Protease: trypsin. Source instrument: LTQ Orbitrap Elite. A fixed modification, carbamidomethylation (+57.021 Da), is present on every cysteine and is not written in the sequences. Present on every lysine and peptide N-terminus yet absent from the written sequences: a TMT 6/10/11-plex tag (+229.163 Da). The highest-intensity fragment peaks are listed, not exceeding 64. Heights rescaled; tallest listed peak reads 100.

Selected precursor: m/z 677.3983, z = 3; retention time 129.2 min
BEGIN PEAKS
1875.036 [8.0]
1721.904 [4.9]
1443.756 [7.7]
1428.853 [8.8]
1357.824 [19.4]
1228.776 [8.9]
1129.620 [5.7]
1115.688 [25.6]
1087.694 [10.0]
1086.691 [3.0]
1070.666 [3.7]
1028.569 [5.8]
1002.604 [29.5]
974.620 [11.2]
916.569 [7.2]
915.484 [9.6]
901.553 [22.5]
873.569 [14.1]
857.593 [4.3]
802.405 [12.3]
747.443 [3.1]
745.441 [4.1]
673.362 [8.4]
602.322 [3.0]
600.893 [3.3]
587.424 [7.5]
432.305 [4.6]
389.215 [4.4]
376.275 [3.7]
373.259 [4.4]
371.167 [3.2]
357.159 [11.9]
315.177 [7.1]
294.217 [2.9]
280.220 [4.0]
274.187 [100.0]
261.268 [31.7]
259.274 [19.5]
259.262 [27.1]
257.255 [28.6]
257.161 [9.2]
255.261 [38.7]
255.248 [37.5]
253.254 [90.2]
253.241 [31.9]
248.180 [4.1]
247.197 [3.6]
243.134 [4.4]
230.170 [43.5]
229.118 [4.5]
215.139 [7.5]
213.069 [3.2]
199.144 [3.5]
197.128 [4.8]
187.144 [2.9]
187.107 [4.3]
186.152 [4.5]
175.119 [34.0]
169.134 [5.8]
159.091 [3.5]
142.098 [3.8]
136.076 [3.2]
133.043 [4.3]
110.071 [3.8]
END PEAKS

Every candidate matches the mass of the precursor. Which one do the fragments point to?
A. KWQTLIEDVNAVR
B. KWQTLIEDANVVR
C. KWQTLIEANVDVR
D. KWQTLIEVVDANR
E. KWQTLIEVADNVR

Chosen: C (KWQTLIEANVDVR).

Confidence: 99%
Fragment matches:
* 274.187 = y2+
* 230.170 = whole tag
* 175.119 = y1+
* 1002.604 = b4+
* 1115.688 = b5+
* 901.553 = b3+
* 1357.824 = b7+
* 873.569 = a3+
* 802.405 = y7+
* 974.620 = a4+
* 1087.694 = a5+
* 915.484 = y8+
* 257.161 = y2-NH3+
* 1228.776 = b6+
* 1428.853 = b8+
* 673.362 = y6+
* 1443.756 = y12+
* 587.424 = b1+
* 1028.569 = y9+
* 1129.620 = y10+
* 389.215 = y3+
* 159.091 = imm W
* 602.322 = y5+
* 294.217 = b1++